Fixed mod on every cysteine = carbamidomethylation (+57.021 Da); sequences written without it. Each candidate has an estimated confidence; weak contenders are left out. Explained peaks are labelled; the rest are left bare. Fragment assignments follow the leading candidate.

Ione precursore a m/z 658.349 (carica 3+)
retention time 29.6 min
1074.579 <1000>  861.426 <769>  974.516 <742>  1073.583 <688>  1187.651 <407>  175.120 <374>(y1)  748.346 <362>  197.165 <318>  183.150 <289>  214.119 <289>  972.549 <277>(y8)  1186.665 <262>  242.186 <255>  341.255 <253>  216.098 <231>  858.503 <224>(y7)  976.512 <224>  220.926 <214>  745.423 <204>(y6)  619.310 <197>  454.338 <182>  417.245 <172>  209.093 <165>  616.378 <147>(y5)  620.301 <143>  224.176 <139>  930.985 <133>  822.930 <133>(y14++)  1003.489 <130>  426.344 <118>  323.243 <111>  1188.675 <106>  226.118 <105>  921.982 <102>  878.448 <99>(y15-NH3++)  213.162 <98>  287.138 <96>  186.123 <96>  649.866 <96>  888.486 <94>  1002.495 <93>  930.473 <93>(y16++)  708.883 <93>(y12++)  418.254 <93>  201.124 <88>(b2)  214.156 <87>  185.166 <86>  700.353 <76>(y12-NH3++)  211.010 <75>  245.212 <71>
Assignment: ISQLDSDNKNLENTLIR
Confidence in the match: 0.99
PTMs: none
Theoretical neutral mass: 1972.0225 Da
Matched intensity: 17%
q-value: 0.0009
Measured neutral mass: 1972.025 Da
Order not shown by the fragments: L4-D5, S6-K9, N13-I16

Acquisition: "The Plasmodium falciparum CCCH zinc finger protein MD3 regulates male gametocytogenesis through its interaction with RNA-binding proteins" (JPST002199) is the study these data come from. The sample: organism: Plasmodium falciparum. Peptides were produced with trypsin as the protease. Note that fragmentation was by HCD.